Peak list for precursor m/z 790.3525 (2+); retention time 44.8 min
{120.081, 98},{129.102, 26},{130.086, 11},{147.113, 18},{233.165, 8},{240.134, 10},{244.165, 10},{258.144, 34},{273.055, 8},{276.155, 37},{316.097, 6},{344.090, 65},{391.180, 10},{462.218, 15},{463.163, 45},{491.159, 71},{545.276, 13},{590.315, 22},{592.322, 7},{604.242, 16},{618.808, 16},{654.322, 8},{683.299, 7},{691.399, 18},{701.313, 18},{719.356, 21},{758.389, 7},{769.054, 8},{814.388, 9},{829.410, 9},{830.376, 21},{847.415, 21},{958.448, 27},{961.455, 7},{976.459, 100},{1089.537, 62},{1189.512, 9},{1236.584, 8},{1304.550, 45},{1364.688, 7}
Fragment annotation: 147.113 (y1 +K) | 276.155 (y2 +E) | 391.180 (y3 +D) | 462.218 (y4 +A) | 590.315 (y5 +K) | 719.356 (y6 +E) | 847.415 (y7 +Q) | 976.459 (y8 +E) | 1089.537 (y9 +I) | 545.276 (y9^2+) | 618.808 (y10^2+ +F) | 654.322 (y11^2+ +A) | 273.055 (b2 +C[Pyro-carbamidomethyl]E) | 344.090 (b3 +A) | 491.159 (b4 +F) | 604.242 (b5 +I) | 1189.512 (b10) | 1304.550 (b11 +D) | 129.102 (y1-H2O) | 130.086 (y1-NH3) | 258.144 (y2-H2O) | 829.410 (y7-H2O) | 958.448 (y8-H2O) | 316.097 (a3) | 463.163 (a4) | 120.081 (imm. F)
Putative IDs:
1. C[Pyro-carbamidomethyl]EAFIEQEKADEK (75%)
2. anything else (25%)
Measured neutral mass: 1578.690 Da

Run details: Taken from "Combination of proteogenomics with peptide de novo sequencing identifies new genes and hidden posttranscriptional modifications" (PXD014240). The sample material stems from Sordaria macrospora. Sample conditions: strain: R19027 (wild type); genotype: wild type; genome: PRJNA391581; material: mycelium; time: 7 days; medium: BMM liquid medium; method: trypsin digestion, pH 8. The peptides result from digestion with trypsin.